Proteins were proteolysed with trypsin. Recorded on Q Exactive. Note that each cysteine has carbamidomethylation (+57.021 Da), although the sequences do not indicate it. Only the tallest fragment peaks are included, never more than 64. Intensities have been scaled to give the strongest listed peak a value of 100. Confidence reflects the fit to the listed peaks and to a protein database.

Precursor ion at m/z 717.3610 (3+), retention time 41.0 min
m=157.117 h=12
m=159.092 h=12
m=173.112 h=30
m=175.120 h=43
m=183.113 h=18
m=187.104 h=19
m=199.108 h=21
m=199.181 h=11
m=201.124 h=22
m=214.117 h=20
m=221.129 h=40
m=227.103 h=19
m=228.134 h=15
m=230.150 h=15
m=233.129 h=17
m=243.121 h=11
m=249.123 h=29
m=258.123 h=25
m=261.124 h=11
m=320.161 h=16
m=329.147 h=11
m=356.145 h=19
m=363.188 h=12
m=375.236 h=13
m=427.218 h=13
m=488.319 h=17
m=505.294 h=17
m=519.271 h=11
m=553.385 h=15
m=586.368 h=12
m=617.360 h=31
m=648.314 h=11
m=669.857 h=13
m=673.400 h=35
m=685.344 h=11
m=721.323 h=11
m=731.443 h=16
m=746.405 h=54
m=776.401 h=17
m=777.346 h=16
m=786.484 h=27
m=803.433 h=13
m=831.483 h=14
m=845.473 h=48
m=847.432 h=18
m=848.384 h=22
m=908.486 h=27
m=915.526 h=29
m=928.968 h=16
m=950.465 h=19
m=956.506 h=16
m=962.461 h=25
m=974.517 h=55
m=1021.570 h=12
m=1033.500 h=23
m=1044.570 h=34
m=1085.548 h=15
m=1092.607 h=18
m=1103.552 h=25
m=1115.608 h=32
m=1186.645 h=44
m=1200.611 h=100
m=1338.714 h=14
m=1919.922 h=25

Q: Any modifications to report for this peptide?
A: Yes; oxidation on M8.

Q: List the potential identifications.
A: TKPTVEFM(+15.99)PEEVEELTVR (confident, 99%)

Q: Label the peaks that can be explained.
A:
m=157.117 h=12 n/a
m=159.092 h=12 n/a
m=173.112 h=30 n/a
m=175.120 h=43 y1+
m=183.113 h=18 n/a
m=187.104 h=19 n/a
m=199.108 h=21 n/a
m=199.181 h=11 n/a
m=201.124 h=22 n/a
m=214.117 h=20 n/a
m=221.129 h=40 n/a
m=227.103 h=19 n/a
m=228.134 h=15 n/a
m=230.150 h=15 b2+
m=233.129 h=17 n/a
m=243.121 h=11 n/a
m=249.123 h=29 n/a
m=258.123 h=25 n/a
m=261.124 h=11 n/a
m=320.161 h=16 n/a
m=329.147 h=11 n/a
m=356.145 h=19 int. PEE
m=363.188 h=12 n/a
m=375.236 h=13 y3+
m=427.218 h=13 int. PTVE
m=488.319 h=17 y4+
m=505.294 h=17 n/a
m=519.271 h=11 n/a
m=553.385 h=15 n/a
m=586.368 h=12 n/a
m=617.360 h=31 y5+
m=648.314 h=11 n/a
m=669.857 h=13 n/a
m=673.400 h=35 n/a
m=685.344 h=11 n/a
m=721.323 h=11 int. PTVEFM(+15.99)
m=731.443 h=16 n/a
m=746.405 h=54 y6+
m=776.401 h=17 n/a
m=777.346 h=16 n/a
m=786.484 h=27 n/a
m=803.433 h=13 b7+
m=831.483 h=14 n/a
m=845.473 h=48 y7+
m=847.432 h=18 n/a
m=848.384 h=22 n/a
m=908.486 h=27 n/a
m=915.526 h=29 n/a
m=928.968 h=16 n/a
m=950.465 h=19 b8+
m=956.506 h=16 y8-H2O+
m=962.461 h=25 n/a
m=974.517 h=55 y8+
m=1021.570 h=12 n/a
m=1033.500 h=23 n/a
m=1044.570 h=34 n/a
m=1085.548 h=15 y9-H2O+
m=1092.607 h=18 n/a
m=1103.552 h=25 y9+
m=1115.608 h=32 n/a
m=1186.645 h=44 n/a
m=1200.611 h=100 y10+
m=1338.714 h=14 n/a
m=1919.922 h=25 n/a
Apparently also in the isolation window: AAADAADALMDLER (2+), giving b3+ 214.117, b4+ 329.147, y6+ 776.401, y7+ 847.432, y8+ 962.461, y9+ 1033.500